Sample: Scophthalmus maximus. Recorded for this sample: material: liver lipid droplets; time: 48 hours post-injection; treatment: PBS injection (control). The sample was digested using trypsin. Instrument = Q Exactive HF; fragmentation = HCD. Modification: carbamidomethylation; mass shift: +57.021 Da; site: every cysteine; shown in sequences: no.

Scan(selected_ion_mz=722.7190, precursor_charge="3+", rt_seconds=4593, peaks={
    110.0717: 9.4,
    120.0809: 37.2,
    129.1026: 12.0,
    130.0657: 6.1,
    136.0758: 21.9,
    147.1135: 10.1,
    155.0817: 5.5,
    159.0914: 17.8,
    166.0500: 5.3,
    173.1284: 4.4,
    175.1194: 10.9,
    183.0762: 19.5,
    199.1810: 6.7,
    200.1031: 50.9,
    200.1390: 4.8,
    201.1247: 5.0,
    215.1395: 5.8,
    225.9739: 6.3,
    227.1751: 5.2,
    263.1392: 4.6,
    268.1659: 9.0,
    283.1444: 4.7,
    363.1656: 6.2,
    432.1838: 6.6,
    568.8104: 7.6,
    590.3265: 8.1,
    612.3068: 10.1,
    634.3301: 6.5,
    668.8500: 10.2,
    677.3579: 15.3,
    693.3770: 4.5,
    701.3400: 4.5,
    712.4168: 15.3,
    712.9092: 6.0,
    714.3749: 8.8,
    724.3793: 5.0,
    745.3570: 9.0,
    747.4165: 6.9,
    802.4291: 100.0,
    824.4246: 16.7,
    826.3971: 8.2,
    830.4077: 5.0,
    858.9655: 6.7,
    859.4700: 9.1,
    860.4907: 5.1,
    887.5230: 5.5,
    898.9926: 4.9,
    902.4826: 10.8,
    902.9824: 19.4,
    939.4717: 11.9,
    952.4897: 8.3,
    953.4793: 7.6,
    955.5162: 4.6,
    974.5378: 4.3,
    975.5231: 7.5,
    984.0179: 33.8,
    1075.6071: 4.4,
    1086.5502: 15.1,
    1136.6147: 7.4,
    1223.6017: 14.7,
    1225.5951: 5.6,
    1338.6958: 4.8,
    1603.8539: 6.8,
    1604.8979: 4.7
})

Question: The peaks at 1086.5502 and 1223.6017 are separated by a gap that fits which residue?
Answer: The spacing of 137.0515 matches histidine (H), whose residue mass is 137.0589.

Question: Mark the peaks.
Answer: y1 175.1194 | y6 826.3971 | y7 939.4717 | y8 1086.5502 | y9 1223.6017 | y9^2 612.3068 | y10^2 668.8500 | y13 1603.8539 | y13^2 802.4291 | y14^2 858.9655 | y15^2 902.4826 | y16^2 984.0179 | b2 200.1031 | b3 363.1656 | b2-NH3 183.0762 | b4-H2O 432.1838 | b16-NH3^2 952.4897 | int PG 155.0817 | int SI-CO 173.1284 | int IL-CO 199.1810 | int SI 201.1247 | int IL 227.1751 | int IPG 268.1659 | Imm-H 110.0717 | Imm-F 120.0809 | Imm-Y 136.0758 | Imm-W 159.0914 | y14^2 13C 859.4700 | y15^2 13C 902.9824

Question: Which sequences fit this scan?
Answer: AQYSIPGILHFLQHEWAR (90%)
Probably mixed in: LM[+15.9949]QEAGVPPGVVNIIFGTGPR (3+), giving y6 634.3301 | b7 745.3570 | y7 747.4165 | y9 974.5378